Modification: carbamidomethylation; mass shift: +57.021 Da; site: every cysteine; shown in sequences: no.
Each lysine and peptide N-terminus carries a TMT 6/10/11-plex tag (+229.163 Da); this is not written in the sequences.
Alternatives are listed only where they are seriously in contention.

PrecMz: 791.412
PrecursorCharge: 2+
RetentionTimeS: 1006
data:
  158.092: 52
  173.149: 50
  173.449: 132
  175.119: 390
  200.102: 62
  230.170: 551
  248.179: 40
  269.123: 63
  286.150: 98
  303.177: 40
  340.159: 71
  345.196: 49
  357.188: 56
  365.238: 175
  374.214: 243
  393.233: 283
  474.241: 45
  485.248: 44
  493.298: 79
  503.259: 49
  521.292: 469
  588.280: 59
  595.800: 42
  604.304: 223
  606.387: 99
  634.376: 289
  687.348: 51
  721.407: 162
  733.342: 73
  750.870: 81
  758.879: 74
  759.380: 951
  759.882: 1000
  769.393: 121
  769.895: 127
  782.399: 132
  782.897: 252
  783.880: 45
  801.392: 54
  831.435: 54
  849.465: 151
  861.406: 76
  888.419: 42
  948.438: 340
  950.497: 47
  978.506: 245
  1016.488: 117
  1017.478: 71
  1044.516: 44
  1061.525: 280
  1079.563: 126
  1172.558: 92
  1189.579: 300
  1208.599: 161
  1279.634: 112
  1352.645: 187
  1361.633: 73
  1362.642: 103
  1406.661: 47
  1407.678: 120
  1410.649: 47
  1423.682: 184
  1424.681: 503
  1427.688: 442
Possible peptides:
* YQISQETEAQR, 0.90
Modifications: only the fixed ones
Chemical formula: C64[13C]4H109N18[15N]O24
Theoretical neutral mass: 1580.7997 Da
Intensity explained: 52%
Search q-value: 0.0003
Observed mass: 1580.809 Da
Stretches of unproven order: none
Fragment matches:
| m/z | ion |
|---|---|
| 230.170 | cleaved tag |
| 521.292 | b2 |
| 175.119 | y1 |
| 948.438 | y8 |
| 1189.579 | y10 |
| 634.376 | b3 |
| 393.233 | b1 |
| 1061.525 | y9 |
| 782.897 | precursor-NH3++ |
| 978.506 | b6 |
| 374.214 | y3 |
| 604.304 | y5 |
| 365.238 | a1 |
| 721.407 | b4 |
| 1208.599 | b8 |
| 849.465 | b5 |
| 782.399 | precursor-H2O++ |
| 1079.563 | b7 |
| 1279.634 | b9 |
| 286.150 | y2-NH3 |
| 1172.558 | y10-NH3 |
| 493.298 | a2 |
| 861.406 | y7 |
| 733.342 | y6 |
| 200.102 | int AQ |
| 357.188 | y3-NH3 |
| 158.092 | y1-NH3 |
| 503.259 | y4 |
| 485.248 | y4-H2O |
| 303.177 | y2 |

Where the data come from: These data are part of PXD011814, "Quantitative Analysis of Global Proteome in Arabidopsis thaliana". Species of origin: Arabidopsis thaliana. Recorded for this sample: material: seedling. Digestion enzyme: trypsin. The instrument was Q Exactive, and the fragmentation method was HCD.